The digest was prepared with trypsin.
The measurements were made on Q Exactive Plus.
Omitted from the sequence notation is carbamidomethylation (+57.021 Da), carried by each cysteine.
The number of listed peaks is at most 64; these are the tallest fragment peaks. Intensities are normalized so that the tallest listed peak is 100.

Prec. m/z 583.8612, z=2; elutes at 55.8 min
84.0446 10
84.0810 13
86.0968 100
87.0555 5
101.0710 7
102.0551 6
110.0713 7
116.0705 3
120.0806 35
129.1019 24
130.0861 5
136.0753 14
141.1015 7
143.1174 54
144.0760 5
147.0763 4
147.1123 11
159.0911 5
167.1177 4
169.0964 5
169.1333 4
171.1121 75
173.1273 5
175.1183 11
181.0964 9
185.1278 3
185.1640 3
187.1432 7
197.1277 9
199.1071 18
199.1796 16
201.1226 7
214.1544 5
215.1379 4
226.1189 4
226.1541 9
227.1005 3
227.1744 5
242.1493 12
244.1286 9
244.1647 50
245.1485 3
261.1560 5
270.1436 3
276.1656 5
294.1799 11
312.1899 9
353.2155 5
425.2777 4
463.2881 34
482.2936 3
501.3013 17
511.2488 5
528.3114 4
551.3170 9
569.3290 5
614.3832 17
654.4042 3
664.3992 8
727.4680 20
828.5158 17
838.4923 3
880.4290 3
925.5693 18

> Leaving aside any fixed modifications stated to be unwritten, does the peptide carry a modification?
Negative.

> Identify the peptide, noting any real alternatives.
GLAPTLLGSIPK
Reliability: 99%

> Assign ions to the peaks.
* 84.0810 = immonium K-NH3
* 86.0968 = immonium L/I
* 129.1019 = y1-H2O
* 130.0861 = y1-NH3
* 141.1015 = int. AP-CO
* 143.1174 = a2
* 147.1123 = y1
* 169.0964 = int. AP
* 171.1121 = b2
* 173.1273 = int. SI-CO
* 181.0964 = int. PT-H2O
* 185.1278 = int. LA
* 187.1432 = int. TL-CO
* 197.1277 = int. TL-H2O
* 199.1071 = int. PT
* 199.1796 = int. LL-CO
* 201.1226 = int. SI
* 214.1544 = a3
* 215.1379 = int. TL
* 226.1541 = y2-H2O
* 227.1744 = int. LL
* 242.1493 = b3
* 244.1647 = y2
* 270.1436 = int. APT
* 294.1799 = int. PTL-H2O
* 312.1899 = int. PTL
* 425.2777 = int. PTLL
* 463.2881 = y9^2
* 482.2936 = int. PTLLG
* 501.3013 = y5
* 569.3290 = int. PTLLGS
* 614.3832 = y6
* 727.4680 = y7
* 828.5158 = y8
* 925.5693 = y9

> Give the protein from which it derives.
Uncharacterized protein (PTTT1_LOCUS45401, A0A8J9SV17), residues 14 to 25.

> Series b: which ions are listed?
b2 and b3.

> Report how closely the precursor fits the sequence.
Theoretical m/z = 583.8608, thus error = +0.7 ppm.